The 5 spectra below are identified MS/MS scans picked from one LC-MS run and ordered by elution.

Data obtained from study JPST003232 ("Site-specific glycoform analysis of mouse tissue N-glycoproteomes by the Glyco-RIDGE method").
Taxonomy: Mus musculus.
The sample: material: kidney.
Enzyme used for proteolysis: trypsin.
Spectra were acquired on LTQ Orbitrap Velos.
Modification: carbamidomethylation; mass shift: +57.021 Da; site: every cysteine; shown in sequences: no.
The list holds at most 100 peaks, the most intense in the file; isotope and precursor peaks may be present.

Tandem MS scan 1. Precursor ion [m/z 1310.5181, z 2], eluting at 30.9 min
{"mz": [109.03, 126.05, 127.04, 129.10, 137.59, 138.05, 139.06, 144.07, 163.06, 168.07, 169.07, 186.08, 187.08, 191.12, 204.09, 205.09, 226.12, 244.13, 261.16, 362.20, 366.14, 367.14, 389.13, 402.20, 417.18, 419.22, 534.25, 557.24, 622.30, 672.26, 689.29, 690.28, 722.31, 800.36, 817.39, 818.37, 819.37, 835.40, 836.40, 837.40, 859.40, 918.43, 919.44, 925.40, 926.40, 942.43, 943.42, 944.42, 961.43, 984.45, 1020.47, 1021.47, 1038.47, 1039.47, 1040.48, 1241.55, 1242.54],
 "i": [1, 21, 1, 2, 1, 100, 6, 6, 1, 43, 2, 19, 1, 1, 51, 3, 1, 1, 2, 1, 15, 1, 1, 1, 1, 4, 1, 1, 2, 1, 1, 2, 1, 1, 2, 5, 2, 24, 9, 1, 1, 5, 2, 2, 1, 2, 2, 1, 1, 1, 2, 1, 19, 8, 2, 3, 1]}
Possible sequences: {"IGMDGTN(HexNAc4Hex6)K": "probable"}
Modifications: an N-glycan of composition HexNAc4Hex6 on N7; Theoretical neutral mass: 2619.0250 Da; Bonds covered: 4 of 7
Identified fragments: 261.16: y2, 419.22: y4, 534.25: y5, 417.18: b4, 689.29: b7, 129.10: y1-H2O, 244.13: y2-NH3, 557.24: b6-H2O, 672.26: b7-NH3, 138.05: ox HexNAc fragment, 144.07: ox HexNAc fragment, 168.07: ox HexNAc-2H2O, 186.08: ox HexNAc-H2O, 204.09: ox HexNAc, 366.14: ox HexHexNAc, 835.40: Y0, 1038.47: Y1, 1241.55: Y2, 139.06: ox HexNAc fragment M+1, 169.07: ox HexNAc-2H2O M+1, 187.08: ox HexNAc-H2O M+1, 205.09: ox HexNAc M+1, 367.14: ox HexHexNAc M+1, 836.40: Y0 M+1, 837.40: Y0 M+2, 1039.47: Y1 M+1, 1040.48: Y1 M+2

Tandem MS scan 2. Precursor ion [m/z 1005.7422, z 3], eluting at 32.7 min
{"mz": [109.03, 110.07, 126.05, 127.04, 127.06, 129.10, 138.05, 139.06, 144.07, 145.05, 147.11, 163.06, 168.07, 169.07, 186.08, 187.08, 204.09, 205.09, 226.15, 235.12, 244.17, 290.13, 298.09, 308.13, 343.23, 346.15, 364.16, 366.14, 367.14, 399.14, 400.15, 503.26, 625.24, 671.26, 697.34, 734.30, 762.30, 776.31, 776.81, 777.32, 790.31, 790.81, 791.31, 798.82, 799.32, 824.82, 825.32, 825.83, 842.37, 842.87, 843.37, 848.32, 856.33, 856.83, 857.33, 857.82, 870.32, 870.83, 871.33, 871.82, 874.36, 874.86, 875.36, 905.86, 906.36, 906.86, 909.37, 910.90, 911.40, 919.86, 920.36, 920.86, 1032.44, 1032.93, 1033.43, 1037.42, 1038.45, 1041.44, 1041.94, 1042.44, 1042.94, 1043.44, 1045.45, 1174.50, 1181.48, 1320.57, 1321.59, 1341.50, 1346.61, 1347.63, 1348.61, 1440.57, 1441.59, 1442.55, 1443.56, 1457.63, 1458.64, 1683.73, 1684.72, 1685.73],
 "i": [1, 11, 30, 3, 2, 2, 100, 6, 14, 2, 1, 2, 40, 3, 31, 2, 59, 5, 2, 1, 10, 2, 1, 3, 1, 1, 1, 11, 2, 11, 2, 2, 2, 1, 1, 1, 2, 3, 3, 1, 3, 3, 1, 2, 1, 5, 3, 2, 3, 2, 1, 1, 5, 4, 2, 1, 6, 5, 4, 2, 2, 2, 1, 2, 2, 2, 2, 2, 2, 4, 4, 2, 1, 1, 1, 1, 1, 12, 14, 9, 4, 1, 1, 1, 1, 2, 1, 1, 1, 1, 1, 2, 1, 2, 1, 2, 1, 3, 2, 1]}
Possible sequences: {"TCHPEHFQCTSGHCVPK, carrying O-linked sugar of composition HexNAc3Hex2 (+933.344 Da) at an undetermined site": "probable"}
Identified fragments: 147.11: y1, 244.17: y2, 343.23: y3, 503.26: y4, 1045.45: y9, 1320.57: y11, 1457.63: y12, 1683.73: y14, 842.37: y14 2+, 910.90: y15 2+, 399.14: b3, 625.24: b5, 762.30: b6, 909.37: b7, 1037.42: b8, 1442.55: b12, 790.31: b13 2+, 870.32: b14 2+, 919.86: b15 2+, 129.10: y1-H2O, 226.15: y2-H2O, 734.30: a6, 138.05: ox HexNAc fragment, 144.07: ox HexNAc fragment, 168.07: ox HexNAc-2H2O, 186.08: ox HexNAc-H2O, 204.09: ox HexNAc, 366.14: ox HexHexNAc, 1041.44: Y0 2+, 235.12: int. HP, 298.09: int. CH, 346.15: int. HPE-H2O, 364.16: int. HPE, 799.32: int. PEHFQC, 110.07: immonium H, 139.06: ox HexNAc fragment M+1, 169.07: ox HexNAc-2H2O M+1, 187.08: ox HexNAc-H2O M+1, 205.09: ox HexNAc M+1, 367.14: ox HexHexNAc M+1, 400.15: b3 M+1, 790.81: b13 2+ M+1, 791.31: b13 2+ M+2, 842.87: y14 2+ M+1, 843.37: y14 2+ M+2, 870.83: b14 2+ M+1, 871.33: b14 2+ M+2, 871.82: b14 2+ M+3, 911.40: y15 2+ M+1, 920.36: b15 2+ M+1, 920.86: b15 2+ M+2, 1041.94: Y0 2+ M+1, 1042.44: Y0 2+ M+2, 1042.94: Y0 2+ M+3, 1443.56: b12 M+1, 1458.64: y12 M+1, 1684.72: y14 M+1, 1685.73: y14 M+2

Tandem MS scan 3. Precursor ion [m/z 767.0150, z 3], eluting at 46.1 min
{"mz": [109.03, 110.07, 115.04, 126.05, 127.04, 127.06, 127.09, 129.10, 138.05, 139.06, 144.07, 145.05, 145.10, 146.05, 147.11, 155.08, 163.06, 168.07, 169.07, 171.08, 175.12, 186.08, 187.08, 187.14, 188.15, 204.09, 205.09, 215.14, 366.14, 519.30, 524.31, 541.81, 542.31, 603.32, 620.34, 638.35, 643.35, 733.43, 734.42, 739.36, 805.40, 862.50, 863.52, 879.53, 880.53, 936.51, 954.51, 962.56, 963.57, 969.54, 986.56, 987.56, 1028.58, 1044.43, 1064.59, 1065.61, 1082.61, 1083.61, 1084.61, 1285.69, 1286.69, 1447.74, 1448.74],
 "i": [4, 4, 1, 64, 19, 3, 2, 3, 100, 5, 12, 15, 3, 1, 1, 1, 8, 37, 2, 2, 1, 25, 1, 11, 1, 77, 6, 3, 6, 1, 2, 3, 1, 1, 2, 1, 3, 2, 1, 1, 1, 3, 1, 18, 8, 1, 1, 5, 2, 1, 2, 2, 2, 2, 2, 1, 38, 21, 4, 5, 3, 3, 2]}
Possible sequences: {"KLN(HexNAc3Hex5)YTLK": "probable"}
Modifications: an N-glycan of composition HexNAc3Hex5 on N3; Theoretical neutral mass: 2298.0248 Da; Bonds covered: 5 of 6
Identified fragments: 147.11: y1, 524.31: y4, 638.35: y5, 519.30: b4, 620.34: b5, 733.43: b6, 129.10: y1-H2O, 603.32: b5-NH3, 138.05: ox HexNAc fragment, 144.07: ox HexNAc fragment, 168.07: ox HexNAc-2H2O, 186.08: ox HexNAc-H2O, 204.09: ox HexNAc, 366.14: ox HexHexNAc, 541.81: Y1 2+, 643.35: Y2 2+, 805.40: Y4 2+, 879.53: Y0, 1082.61: Y1, 1285.69: Y2, 1447.74: Y3, 187.14: int. TL-CO, 215.14: int. TL, 139.06: ox HexNAc fragment M+1, 169.07: ox HexNAc-2H2O M+1, 187.08: ox HexNAc-H2O M+1, 188.15: int. TL-CO M+1, 205.09: ox HexNAc M+1, 542.31: Y1 2+ M+1, 880.53: Y0 M+1, 1083.61: Y1 M+1, 1084.61: Y1 M+2, 1286.69: Y2 M+1, 1448.74: Y3 M+1

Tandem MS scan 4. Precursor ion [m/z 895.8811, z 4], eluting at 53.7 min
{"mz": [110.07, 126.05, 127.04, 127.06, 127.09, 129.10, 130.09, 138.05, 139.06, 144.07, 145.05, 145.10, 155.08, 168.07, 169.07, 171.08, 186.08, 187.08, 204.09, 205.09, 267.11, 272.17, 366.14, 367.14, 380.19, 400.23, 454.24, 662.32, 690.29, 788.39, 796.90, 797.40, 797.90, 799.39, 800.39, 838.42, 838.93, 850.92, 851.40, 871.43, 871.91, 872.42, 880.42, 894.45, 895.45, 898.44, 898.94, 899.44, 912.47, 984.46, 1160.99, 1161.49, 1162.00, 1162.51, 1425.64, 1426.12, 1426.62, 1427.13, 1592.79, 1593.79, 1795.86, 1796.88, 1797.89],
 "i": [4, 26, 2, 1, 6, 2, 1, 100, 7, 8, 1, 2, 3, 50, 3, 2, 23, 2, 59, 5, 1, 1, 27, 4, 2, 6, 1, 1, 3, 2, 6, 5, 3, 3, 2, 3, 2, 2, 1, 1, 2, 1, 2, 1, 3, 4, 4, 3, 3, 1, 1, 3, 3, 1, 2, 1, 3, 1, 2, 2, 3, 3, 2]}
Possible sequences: {"N(HexNAc5Hex6)STQHIIHFDQPR": "probable"}
Modifications: an N-glycan of composition HexNAc5Hex6 on N1; Theoretical neutral mass: 3579.4993 Da; Bonds covered: 5 of 12
Identified fragments: 272.17: y2, 400.23: y3, 662.32: y5, 799.39: y6, 912.47: y7, 138.05: ox HexNAc fragment, 144.07: ox HexNAc fragment, 168.07: ox HexNAc-2H2O, 186.08: ox HexNAc-H2O, 204.09: ox HexNAc, 366.14: ox HexHexNAc, 796.90: Y0 2+, 898.44: Y1 2+, 1592.79: Y0, 1795.86: Y1, 110.07: immonium H, 139.06: ox HexNAc fragment M+1, 169.07: ox HexNAc-2H2O M+1, 187.08: ox HexNAc-H2O M+1, 205.09: ox HexNAc M+1, 367.14: ox HexHexNAc M+1, 797.40: Y0 2+ M+1, 797.90: Y0 2+ M+2, 800.39: y6 M+1, 898.94: Y1 2+ M+1, 899.44: Y1 2+ M+2, 1593.79: Y0 M+1

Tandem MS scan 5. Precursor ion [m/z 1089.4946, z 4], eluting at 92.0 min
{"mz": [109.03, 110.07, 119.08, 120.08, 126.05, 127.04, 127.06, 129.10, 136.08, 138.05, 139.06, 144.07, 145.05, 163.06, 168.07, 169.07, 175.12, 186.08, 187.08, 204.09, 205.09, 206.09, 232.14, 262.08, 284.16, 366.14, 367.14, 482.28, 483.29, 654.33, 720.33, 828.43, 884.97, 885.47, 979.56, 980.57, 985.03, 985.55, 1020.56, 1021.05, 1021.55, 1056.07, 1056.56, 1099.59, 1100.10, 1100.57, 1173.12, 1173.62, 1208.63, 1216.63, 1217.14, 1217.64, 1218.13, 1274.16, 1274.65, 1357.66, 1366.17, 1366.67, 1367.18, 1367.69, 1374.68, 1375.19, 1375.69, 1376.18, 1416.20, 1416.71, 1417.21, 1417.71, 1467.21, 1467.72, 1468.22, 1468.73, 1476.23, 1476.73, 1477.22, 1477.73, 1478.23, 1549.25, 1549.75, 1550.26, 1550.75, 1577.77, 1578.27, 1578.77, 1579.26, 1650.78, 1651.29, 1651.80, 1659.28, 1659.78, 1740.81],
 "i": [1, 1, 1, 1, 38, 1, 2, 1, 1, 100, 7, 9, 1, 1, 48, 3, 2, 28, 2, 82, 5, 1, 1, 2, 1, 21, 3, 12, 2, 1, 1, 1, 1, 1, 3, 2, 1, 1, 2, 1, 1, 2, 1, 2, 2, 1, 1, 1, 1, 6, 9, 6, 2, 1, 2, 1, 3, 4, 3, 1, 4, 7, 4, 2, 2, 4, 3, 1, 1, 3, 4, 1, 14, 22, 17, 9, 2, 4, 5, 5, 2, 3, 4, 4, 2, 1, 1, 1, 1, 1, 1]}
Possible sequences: {"SN(HexNAc4Hex4Fuc1)DSFSAASIIFSNGRDLLVGDLHGR": "probable"}
Modifications: an N-glycan of composition HexNAc4Hex4Fuc1 on N2; Theoretical neutral mass: 4353.9494 Da; Bonds covered: 13 of 25
Identified fragments: 175.12: y1, 232.14: y2, 482.28: y4, 654.33: y6, 979.56: y9, 828.43: y15 2+, 985.03: y18 2+, 1020.56: y19 2+, 1056.07: y20 2+, 1099.59: y21 2+, 1173.12: y22 2+, 1216.63: y23 2+, 1274.16: y24 2+, 138.05: ox HexNAc fragment, 144.07: ox HexNAc fragment, 168.07: ox HexNAc-2H2O, 186.08: ox HexNAc-H2O, 204.09: ox HexNAc, 366.14: ox HexHexNAc, 1374.68: Y0 2+, 1476.23: Y1 2+, 1549.25: Y1+Fuc 2+, 1577.77: Y2 2+, 1650.78: Y2+Fuc 2+, 110.07: immonium H, 120.08: immonium F, 139.06: ox HexNAc fragment M+1, 169.07: ox HexNAc-2H2O M+1, 187.08: ox HexNAc-H2O M+1, 205.09: ox HexNAc M+1, 367.14: ox HexHexNAc M+1, 483.29: y4 M+1, 980.57: y9 M+1, 1056.56: y20 2+ M+1, 1100.10: y21 2+ M+1, 1173.62: y22 2+ M+1, 1217.14: y23 2+ M+1, 1217.64: y23 2+ M+2, 1218.13: y23 2+ M+3, 1274.65: y24 2+ M+1, 1375.19: Y0 2+ M+1, 1375.69: Y0 2+ M+2, 1376.18: Y0 2+ M+3, 1476.73: Y1 2+ M+1, 1477.22: Y1 2+ M+2, 1477.73: Y1 2+ M+3, 1549.75: Y1+Fuc 2+ M+1, 1550.26: Y1+Fuc 2+ M+2, 1550.75: Y1+Fuc 2+ M+3, 1578.27: Y2 2+ M+1, 1578.77: Y2 2+ M+2, 1579.26: Y2 2+ M+3, 1651.29: Y2+Fuc 2+ M+1, 1651.80: Y2+Fuc 2+ M+2